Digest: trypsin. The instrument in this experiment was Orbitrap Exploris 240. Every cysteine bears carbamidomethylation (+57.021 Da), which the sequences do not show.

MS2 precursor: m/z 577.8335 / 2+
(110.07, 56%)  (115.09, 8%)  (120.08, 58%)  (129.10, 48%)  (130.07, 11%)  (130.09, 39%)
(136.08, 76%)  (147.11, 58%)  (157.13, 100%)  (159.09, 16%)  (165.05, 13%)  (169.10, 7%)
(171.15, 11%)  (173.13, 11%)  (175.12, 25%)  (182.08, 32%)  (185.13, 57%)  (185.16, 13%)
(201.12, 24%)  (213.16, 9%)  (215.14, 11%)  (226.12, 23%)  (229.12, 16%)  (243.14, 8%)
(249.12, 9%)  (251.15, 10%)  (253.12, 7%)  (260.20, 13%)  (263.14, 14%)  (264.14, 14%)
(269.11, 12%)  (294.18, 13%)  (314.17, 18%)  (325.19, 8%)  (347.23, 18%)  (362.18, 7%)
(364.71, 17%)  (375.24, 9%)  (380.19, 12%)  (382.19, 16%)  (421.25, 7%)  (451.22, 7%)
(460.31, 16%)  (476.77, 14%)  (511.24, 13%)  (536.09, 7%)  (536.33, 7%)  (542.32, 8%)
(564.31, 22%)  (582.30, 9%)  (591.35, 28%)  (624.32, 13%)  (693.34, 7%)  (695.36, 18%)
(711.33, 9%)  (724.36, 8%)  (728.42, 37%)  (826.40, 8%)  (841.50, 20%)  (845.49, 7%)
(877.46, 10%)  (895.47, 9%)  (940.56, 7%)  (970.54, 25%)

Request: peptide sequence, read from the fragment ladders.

Given a precursor m/z of 577.8335 and a charge of 2+, the neutral mass equals 1153.652 Da.

The y series goes from the C-terminus, and its starting value is water plus a proton (19.018):
y1 147.11: +128.09 = K
y2 260.20: +113.09 = L/I
y3 347.23: +87.03 = S
y4 460.31: +113.08 = L/I
y5 591.35: +131.04 = M
y6 728.42: +137.07 = H
y7 841.50: +113.08 = L/I
y8 970.54: +129.04 = E
Beyond the last y ion, up to the whole peptide (MH+): 184.12 = possibly A + L/I

b-ion ladder, read starting at the N-terminus, from a single proton (1.007):
b2 185.13: +184.12 = possibly A + L/I
b3 314.17: +129.04 = E
b5 564.31: +250.14 = possibly H + L/I
b6 695.36: +131.05 = M
b8 895.47: +200.11 = possibly L/I + S, or T + V
Beyond the last b ion, up to the whole peptide (MH+, less water): 241.18 = possibly K + L/I

From these steps alone: (184.12 Da)ELHMLSLK. L = Leu or Ile.

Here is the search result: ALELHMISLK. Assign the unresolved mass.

184.12 = AL (calculated 184.121)
Peptide mass: 1153.653 Da (calculated).

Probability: 99%
Marked peaks: y1+ (147.11) | y2+ (260.20) | y3+ (347.23) | y4+ (460.31) | y5+ (591.35) | y6+ (728.42) | y6++ (364.71) | y7+ (841.50) | y7++ (421.25) | y8+ (970.54) | y9++ (542.32) | b2+ (185.13) | b3+ (314.17) | b5+ (564.31) | b6+ (695.36) | b8+ (895.47) | y1-H2O+ (129.10) | y1-NH3+ (130.09) | y8-H2O++ (476.77) | b8-H2O+ (877.46) | a2+ (157.13) | int. IS-CO (173.13) | int. IS (201.12) | int. LE-CO (215.14) | int. LE (243.14) | int. LH (251.15) | int. HM (269.11) | int. ELH-H2O (362.18) | int. ELH (380.19) | int. LHM (382.19) | int. ELHM (511.24) | H immonium (110.07)